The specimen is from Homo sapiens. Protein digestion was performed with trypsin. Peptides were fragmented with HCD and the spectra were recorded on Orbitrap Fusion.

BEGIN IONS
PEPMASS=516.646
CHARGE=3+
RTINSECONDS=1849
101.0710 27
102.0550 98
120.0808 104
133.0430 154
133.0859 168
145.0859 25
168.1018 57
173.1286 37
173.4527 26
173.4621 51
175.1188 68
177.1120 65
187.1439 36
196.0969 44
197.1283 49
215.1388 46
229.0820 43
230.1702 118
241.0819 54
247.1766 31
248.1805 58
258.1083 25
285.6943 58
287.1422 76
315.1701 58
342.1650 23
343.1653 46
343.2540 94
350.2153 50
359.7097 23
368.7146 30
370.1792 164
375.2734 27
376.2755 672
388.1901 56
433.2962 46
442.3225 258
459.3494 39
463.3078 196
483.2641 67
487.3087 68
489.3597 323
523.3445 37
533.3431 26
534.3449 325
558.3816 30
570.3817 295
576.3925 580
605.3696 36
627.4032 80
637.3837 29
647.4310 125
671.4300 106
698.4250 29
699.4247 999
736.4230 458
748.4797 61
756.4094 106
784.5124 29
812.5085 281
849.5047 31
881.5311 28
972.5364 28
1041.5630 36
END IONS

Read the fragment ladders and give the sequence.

With a charge of 3+, the precursor at m/z 516.646 amounts to 1546.916 Da as a neutral molecule.

Take water plus a proton (19.018) as the start and read the y series from the C-terminus:
y1 376.2755: +357.2577 = K(+229.16)
y2 489.3597: +113.0842 = L/I
y3 576.3925: +87.0328 = S
y4 736.4230: +160.0305 = C(+57.02)
y5 849.5047: +113.0817 = L/I
Step from the final y ion to the whole peptide (MH+): 698.42 = an unread stretch

b series (read from the N-terminus; start 1.007, a proton):
b1 343.2540: +342.2467 = L/I with the terminal +229.16
b2 442.3225: +99.0685 = V
b3 570.3817: +128.0592 = Q
b4 699.4247: +129.0430 = E
b5 812.5085: +113.0838 = L/I
b6 972.5364: +160.0279 = C(+57.02)
Subtracting water and the last b ion from MH+: 557.38 = an unread stretch

The matched peptide reads [+229.1629]-LVQELC[+57.0215]SLK[+229.1629] and has a calculated mass of 1546.916 Da. Caveat: nothing in these steps tells L from I.

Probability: 0.99
Fragment annotation: 101.0710 Imm-Q, 102.0550 Imm-E, 133.0430 Imm-C(cam), 230.1702 intact tag, 258.1083 internal-QE, 343.2540 b1+, 359.7097 y4-H2O++, 368.7146 y4++, 376.2755 y1+, 442.3225 b2+, 489.3597 y2+, 558.3816 y3-H2O+, 570.3817 b3+, 576.3925 y3+, 671.4300 a4+, 699.4247 b4+, 736.4230 y4+, 784.5124 a5+, 812.5085 b5+, 849.5047 y5+, 972.5364 b6+, 1041.5630 b7-H2O+